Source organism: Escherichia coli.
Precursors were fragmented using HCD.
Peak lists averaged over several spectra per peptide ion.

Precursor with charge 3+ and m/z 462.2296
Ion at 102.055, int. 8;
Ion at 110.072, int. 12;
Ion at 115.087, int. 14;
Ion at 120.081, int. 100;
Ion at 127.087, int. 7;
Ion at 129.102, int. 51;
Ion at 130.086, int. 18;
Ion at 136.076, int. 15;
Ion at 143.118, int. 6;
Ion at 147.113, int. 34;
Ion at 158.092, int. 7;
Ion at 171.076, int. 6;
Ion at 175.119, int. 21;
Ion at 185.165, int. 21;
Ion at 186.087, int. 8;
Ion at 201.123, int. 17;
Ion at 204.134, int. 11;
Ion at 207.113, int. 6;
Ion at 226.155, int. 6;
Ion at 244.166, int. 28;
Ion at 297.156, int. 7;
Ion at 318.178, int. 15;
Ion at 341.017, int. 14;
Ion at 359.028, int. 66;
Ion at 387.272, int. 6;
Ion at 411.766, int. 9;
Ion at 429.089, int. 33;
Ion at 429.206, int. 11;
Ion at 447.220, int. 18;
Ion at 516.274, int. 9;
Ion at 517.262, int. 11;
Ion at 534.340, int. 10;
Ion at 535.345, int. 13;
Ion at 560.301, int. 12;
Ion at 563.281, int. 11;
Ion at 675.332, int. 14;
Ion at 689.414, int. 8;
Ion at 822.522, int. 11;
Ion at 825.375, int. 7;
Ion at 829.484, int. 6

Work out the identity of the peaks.
102.06 = immonium E, 120.08 = immonium F, 129.10 = y1-H2O, 130.09 = y1-NH3, 147.11 = y1, 204.13 = y2, 318.18 = y3, 429.21 = y4-H2O, 447.22 = y4, 560.30 = y5, 563.28 = b5, 675.33 = y6, 825.38 = b7

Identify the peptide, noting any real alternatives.
KFTEGFDIENGK
Probability: 0.99
Other possibilities: none in contention

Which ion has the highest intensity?
The peak at m/z 120.081 belongs to immonium F, i.e. the immonium ion of phenylalanine.

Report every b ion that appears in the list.
b5 and b7.

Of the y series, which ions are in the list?
y1, y2, y3, y4, y5 and y6.

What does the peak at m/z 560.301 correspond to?
The peak at m/z 560.301 is assigned to y5, which represents the last 5 residues (IENGK), charge 1+.